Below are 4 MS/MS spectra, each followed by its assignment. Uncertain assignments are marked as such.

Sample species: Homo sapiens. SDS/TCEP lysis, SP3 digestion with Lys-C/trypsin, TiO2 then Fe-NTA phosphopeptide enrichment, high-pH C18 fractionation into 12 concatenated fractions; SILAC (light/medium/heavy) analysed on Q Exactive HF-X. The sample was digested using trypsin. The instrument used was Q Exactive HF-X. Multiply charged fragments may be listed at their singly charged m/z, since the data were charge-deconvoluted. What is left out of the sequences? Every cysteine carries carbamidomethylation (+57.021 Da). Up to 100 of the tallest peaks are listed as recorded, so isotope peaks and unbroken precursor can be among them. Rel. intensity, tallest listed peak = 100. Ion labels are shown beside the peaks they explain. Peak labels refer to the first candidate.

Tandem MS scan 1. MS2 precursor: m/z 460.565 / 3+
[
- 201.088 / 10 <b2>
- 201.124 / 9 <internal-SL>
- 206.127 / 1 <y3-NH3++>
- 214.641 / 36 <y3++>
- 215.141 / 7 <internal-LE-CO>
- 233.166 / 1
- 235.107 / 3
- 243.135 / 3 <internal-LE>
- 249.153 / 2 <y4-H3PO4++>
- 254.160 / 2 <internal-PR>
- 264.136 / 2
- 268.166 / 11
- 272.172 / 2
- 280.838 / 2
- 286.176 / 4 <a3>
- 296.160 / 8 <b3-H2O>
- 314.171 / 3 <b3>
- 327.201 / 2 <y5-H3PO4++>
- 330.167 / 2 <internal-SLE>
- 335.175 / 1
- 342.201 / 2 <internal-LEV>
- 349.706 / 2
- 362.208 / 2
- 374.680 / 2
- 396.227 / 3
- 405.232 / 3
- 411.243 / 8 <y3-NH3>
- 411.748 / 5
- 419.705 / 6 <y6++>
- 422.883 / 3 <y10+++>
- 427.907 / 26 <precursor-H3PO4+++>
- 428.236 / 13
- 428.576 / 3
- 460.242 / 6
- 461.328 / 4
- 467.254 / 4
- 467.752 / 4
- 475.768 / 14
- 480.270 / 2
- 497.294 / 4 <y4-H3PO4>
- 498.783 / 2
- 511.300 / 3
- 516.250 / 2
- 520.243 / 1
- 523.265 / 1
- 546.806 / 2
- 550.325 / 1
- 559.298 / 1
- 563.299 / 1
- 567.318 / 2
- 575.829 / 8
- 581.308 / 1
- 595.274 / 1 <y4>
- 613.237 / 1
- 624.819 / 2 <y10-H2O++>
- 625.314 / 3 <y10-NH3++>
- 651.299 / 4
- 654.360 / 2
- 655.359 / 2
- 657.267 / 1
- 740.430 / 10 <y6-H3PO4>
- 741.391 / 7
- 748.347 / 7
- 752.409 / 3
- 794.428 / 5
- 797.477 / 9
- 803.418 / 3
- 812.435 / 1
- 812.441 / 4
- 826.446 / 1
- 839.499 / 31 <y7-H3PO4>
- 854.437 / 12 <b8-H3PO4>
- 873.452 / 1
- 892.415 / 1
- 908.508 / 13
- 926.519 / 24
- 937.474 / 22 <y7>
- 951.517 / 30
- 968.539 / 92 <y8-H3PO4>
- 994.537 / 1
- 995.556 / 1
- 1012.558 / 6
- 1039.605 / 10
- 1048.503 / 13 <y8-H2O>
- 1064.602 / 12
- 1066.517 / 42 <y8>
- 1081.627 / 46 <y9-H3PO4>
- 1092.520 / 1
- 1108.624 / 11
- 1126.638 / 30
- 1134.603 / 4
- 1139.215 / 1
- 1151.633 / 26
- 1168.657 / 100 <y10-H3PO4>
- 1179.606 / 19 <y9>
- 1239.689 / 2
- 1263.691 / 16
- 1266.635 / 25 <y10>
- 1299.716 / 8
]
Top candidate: [Acetyl]-ASLEVSRS[Phospho]PRR, probability 0.99
Share of listed intensity explained: 61%
Organism: Homo sapiens
Residues the ladder does not order: S6-R7, P9-R11

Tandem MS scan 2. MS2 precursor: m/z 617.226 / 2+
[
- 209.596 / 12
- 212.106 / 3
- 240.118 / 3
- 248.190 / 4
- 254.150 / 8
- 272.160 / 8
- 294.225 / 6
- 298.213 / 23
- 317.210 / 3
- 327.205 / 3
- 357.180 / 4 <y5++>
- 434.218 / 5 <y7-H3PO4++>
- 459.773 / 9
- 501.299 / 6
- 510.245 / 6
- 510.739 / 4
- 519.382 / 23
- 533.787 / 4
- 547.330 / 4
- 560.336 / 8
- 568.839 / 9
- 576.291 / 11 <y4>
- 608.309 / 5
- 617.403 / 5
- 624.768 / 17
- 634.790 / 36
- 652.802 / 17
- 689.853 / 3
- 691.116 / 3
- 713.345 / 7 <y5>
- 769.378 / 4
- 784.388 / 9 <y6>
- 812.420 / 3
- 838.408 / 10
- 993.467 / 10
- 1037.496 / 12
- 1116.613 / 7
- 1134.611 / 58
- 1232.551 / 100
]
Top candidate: S[Phospho]TT[Phospho]AHSWQR, probability 0.70 or ST[Phospho]T[Phospho]AHSWQR, probability 0.10 or S[Phospho]T[Phospho]TAHSWQR, probability 0.05
Organism: Homo sapiens

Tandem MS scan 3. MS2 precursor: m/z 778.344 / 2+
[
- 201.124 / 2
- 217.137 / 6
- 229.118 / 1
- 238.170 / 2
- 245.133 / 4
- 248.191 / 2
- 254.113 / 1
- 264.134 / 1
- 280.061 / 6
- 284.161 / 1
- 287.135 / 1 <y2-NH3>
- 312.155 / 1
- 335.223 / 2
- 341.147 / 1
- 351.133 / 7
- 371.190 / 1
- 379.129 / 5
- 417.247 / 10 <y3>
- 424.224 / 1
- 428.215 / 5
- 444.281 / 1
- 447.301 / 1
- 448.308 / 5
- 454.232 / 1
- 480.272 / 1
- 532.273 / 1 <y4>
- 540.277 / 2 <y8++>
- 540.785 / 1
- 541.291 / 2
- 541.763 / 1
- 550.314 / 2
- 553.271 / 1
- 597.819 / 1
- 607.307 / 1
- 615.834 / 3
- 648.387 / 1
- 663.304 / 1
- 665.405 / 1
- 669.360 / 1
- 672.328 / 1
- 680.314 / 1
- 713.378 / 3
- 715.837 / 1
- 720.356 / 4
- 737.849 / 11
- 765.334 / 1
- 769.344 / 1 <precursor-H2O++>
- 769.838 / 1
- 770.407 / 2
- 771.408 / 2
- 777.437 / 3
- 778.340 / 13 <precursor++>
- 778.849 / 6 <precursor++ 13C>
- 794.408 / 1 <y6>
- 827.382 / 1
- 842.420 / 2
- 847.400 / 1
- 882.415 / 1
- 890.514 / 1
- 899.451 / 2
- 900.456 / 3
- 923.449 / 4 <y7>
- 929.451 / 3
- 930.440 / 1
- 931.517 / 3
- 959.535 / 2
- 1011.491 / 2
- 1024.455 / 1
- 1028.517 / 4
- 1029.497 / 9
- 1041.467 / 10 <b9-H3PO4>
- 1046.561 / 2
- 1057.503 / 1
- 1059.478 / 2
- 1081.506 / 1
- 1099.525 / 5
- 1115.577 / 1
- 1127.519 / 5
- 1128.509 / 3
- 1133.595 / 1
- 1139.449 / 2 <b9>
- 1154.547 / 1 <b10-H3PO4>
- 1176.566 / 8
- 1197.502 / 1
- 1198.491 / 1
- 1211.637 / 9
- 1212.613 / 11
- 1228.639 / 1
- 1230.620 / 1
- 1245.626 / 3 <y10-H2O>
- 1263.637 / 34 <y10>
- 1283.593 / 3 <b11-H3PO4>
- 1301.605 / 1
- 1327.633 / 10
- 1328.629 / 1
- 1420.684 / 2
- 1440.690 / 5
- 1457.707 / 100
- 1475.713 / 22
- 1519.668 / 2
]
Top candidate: [Gln->pyro-Glu]-QT[Phospho]PSREYVDLER, probability 0.95
Share of listed intensity explained: 22%
Organism: Homo sapiens
Residues the ladder does not order: Q1-T2, P3-S4, Y7-V8, L10-R12

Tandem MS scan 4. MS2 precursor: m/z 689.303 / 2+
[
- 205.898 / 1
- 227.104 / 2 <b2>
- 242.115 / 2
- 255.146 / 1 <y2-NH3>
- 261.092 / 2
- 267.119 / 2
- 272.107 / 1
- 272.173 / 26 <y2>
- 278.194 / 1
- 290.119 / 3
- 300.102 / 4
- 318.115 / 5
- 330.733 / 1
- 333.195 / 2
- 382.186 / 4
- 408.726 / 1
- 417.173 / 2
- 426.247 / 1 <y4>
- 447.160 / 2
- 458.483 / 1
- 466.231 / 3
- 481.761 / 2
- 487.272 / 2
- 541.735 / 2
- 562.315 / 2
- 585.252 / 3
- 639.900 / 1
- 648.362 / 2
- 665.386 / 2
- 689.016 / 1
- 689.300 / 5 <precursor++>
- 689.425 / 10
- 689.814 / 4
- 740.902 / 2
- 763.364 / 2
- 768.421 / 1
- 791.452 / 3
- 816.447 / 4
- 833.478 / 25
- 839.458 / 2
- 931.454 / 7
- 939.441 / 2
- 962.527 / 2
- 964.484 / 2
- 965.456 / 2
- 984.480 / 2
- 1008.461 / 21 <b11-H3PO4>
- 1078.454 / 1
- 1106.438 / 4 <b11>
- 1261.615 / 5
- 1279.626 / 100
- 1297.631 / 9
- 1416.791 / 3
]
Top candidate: EPVGCS[Phospho]KGGGPPR, probability 0.90
Share of listed intensity explained: 20%
Organism: Homo sapiens
Residues the ladder does not order: E1-P2, V3-G9, G10-P11, P12-R13